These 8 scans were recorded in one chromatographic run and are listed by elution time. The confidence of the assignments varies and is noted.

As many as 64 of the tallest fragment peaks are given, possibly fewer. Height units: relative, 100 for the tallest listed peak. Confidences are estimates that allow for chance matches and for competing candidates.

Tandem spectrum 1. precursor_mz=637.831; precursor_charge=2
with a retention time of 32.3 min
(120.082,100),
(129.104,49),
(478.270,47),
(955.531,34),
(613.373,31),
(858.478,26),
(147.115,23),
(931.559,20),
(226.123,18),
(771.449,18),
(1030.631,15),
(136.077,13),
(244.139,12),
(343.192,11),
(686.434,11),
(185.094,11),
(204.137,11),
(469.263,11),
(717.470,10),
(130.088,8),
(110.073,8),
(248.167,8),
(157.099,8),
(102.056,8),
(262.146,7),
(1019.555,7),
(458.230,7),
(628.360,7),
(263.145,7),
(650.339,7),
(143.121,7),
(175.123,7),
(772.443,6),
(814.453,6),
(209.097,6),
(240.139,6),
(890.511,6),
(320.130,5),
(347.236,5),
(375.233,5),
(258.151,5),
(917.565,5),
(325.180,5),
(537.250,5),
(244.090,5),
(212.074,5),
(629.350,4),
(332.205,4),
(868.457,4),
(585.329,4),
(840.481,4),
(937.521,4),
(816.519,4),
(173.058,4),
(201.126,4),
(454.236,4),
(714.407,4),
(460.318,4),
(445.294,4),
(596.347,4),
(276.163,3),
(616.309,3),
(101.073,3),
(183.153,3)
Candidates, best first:
#1 DGFPSGTPALNAK (95%)
Annotated peaks: imm. F 120.082 | y1-H2O 129.104 | y1-NH3 130.088 | y1 147.115 | int. PS-CO 157.099 | b2 173.058 | int. PS 185.094 | y2-NH3 201.126 | b3 320.130 | y10-H2O(2+) 469.263 | y10(2+) 478.270 | y6-NH3 596.347 | y6 613.373 | y8 771.449 | y9 858.478 | y10-H2O 937.521 | y10 955.531
Likely co-fragmented peptide: DKVDVASVIVTK/2 at m/z 637.38, with y3 347.236 | b4 458.230 | y4 460.318 | y9 931.559 | y10 1030.631

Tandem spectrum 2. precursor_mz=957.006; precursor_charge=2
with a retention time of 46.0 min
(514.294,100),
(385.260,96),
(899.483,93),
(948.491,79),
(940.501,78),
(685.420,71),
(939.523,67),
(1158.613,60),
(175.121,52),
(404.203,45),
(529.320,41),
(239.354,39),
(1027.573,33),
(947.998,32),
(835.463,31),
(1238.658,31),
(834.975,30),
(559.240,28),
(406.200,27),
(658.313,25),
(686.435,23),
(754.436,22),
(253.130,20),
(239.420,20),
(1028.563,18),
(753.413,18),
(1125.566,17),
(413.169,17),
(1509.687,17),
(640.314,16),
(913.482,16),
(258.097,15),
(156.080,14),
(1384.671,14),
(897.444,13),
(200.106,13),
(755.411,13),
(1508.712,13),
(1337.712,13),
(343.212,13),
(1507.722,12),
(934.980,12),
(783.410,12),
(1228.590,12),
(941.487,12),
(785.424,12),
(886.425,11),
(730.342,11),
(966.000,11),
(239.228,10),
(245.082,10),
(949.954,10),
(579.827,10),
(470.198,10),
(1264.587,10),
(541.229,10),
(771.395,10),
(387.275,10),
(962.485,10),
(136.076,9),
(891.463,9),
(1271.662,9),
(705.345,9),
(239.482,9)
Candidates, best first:
#1 DEATAAVIDLNDRPIGSR (99%)
Annotated peaks: y1 175.121 | b2 245.082 | b5-H2O 470.198 | y9(2+) 514.294 | y5 529.320 | b6-H2O 541.229 | b6 559.240 | b7 658.313 | y6 685.420 | b8 771.395 | y7-NH3 783.410 | y16(2+) 834.975 | b9 886.425 | y17(2+) 899.483 | parent-H2O(2+) 947.998 | parent-NH3(2+) 948.491 | y9 1027.573 | y10-NH3 1125.566 | b12 1228.590 | y11-NH3 1238.658 | y12-NH3 1337.712 | b13 1384.671

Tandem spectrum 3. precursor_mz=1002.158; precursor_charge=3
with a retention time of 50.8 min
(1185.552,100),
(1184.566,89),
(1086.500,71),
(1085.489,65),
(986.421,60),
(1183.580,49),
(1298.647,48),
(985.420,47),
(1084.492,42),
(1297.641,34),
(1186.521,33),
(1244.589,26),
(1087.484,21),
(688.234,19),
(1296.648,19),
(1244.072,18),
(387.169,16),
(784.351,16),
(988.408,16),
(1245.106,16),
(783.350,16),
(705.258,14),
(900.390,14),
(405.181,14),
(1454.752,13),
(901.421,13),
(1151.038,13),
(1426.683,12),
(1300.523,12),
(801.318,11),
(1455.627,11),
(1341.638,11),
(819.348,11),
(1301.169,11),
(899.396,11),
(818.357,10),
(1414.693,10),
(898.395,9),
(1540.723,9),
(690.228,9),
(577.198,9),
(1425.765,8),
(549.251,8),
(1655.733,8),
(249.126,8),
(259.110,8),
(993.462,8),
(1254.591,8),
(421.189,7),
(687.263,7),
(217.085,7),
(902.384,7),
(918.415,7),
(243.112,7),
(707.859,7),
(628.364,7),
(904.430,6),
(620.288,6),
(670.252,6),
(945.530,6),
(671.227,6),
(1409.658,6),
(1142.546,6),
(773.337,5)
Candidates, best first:
#1 EFQLWEEQLHSYPHKDQLQEYEK (60%)
#2 none of these (40%)
Annotated peaks: a2 249.126 | b2-H2O 259.110 | b3-H2O 387.169 | b3 405.181 | y11(2+) 707.859 | y14(2+) 901.421 | y18-NH3(2+) 1142.546 | y18(2+) 1151.038 | b9-H2O 1185.552 | b9-NH3 1186.521 | y19(2+) 1244.072 | b11-H2O 1409.658 | y11 1414.693

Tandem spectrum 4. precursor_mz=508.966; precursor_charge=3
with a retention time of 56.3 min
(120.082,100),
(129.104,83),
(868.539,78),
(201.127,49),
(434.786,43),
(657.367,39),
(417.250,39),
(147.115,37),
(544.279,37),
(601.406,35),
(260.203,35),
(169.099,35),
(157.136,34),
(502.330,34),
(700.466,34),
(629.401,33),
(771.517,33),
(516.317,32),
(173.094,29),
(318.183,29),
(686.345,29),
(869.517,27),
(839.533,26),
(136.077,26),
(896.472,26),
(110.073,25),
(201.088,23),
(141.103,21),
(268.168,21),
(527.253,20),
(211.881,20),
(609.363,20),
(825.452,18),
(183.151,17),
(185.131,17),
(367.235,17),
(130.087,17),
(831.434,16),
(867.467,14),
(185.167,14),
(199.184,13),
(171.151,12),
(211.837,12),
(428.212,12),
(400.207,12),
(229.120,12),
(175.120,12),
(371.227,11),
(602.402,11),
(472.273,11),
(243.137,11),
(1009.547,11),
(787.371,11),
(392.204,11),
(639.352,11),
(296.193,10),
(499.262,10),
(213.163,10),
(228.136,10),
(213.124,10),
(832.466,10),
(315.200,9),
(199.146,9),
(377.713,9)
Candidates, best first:
#1 AEEDKIPLLVVGNK (99%)
Annotated peaks: y1-H2O 129.104 | y1-NH3 130.087 | y1 147.115 | a2 173.094 | b2 201.088 | y6(2+) 315.200 | y3 318.183 | b7(2+) 392.204 | y4 417.250 | y5 516.317 | y6 629.401 | b6 686.345 | y8 839.533 | b8 896.472 | b9 1009.547

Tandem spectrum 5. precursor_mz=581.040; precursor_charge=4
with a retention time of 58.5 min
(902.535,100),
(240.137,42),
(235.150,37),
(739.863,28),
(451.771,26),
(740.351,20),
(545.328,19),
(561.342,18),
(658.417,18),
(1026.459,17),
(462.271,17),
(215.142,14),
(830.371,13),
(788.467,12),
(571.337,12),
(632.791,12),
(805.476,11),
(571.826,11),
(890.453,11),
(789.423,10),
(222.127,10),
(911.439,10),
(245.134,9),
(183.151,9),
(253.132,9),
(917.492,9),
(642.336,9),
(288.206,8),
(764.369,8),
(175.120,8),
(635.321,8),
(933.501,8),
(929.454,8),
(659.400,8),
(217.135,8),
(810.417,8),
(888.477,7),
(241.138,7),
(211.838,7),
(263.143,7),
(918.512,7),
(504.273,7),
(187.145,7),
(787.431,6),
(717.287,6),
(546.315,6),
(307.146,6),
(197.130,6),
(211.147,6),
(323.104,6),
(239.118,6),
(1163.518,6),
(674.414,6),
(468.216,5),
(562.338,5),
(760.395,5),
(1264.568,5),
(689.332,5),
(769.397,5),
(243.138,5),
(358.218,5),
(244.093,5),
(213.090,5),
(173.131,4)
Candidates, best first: not identified

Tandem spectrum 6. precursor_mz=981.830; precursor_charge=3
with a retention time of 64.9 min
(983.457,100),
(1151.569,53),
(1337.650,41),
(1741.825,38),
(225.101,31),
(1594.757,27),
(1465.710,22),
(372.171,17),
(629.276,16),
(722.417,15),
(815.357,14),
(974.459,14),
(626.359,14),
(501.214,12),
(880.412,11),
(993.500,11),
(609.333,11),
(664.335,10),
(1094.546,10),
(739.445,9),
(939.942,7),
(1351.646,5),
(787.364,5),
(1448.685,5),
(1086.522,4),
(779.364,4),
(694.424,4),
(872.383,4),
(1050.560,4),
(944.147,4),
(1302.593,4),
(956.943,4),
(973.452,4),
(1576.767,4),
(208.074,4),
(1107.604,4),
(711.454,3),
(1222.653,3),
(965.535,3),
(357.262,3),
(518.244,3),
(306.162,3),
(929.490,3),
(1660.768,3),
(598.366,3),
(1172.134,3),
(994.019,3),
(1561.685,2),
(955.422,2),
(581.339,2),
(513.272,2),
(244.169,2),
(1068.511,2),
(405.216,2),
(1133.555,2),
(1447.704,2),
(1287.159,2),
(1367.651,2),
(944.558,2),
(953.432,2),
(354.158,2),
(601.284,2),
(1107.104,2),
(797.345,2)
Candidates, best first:
#1 IHEC(cam)QWVVEDAPNPDVLLSHKDDVK (60%)
#2 none of these (40%)
Annotated peaks: b8-NH3(2+) 518.244 | b7 953.432 | b13-NH3 1561.685

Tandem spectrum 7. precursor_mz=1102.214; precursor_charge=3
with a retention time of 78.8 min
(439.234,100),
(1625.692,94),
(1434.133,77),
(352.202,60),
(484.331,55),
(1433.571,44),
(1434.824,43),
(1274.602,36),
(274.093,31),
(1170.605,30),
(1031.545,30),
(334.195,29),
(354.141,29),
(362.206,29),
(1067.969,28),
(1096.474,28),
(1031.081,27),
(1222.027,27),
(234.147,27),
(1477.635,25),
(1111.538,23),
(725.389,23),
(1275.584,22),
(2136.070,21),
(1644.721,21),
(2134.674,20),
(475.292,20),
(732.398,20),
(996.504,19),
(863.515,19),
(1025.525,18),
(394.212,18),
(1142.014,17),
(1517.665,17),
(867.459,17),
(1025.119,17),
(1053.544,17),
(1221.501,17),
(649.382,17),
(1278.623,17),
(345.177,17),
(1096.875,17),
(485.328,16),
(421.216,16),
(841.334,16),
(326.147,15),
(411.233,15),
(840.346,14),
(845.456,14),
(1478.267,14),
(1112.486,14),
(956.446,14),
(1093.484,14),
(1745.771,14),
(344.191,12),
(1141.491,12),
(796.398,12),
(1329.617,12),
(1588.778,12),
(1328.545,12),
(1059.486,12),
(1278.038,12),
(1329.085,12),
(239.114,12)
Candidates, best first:
#1 ITHSPLTIC(cam)FPEYTGANKYDEAASYIQSK (90%)
Annotated peaks: y2 234.147 | int. THS 326.147 | b3-H2O 334.195 | y3-NH3 345.177 | b3 352.202 | y3 362.206 | b4 439.234 | y4 475.292 | y6 725.389 | b8 863.515 | y8 867.459 | y9 996.504 | y19-NH3(2+) 1059.486 | y10 1111.538 | b10 1170.605 | y11 1274.602

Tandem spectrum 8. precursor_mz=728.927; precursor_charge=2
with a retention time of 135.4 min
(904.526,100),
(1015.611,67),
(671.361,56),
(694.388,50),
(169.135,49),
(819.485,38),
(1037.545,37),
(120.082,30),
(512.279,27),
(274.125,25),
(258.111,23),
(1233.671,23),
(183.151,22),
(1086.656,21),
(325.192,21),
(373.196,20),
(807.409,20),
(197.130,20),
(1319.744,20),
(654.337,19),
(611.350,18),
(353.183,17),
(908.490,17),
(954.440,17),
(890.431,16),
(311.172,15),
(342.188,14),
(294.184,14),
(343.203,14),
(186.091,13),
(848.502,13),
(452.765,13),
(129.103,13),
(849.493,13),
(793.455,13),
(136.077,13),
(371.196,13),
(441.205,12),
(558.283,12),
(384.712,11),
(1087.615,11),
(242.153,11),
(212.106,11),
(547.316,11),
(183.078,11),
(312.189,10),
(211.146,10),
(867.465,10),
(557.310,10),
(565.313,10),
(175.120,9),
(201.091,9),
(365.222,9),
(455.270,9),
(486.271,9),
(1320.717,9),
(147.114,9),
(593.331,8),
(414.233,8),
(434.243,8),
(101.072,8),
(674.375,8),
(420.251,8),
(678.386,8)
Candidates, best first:
#1 EAGLAPVPMIIFAK (98%)
Annotated peaks: imm. F 120.082 | y1-H2O 129.103 | y1 147.114 | b2-H2O 183.078 | b2 201.091 | int. AGL 242.153 | b3 258.111 | int. PVP 294.184 | int. PMI 342.188 | a4 343.203 | b4-H2O 353.183 | y3 365.222 | b4 371.196 | int. PMII 455.270 | y7 819.485 | y9 1015.611 | y10 1086.656

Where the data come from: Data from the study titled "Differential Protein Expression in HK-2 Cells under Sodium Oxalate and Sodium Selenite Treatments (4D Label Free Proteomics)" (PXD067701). Species sampled: Homo sapiens. The sample: strain: HK-2; material: cells. Protease: trypsin. Tandem mass spectra were obtained on Q Exactive by means of HCD fragmentation.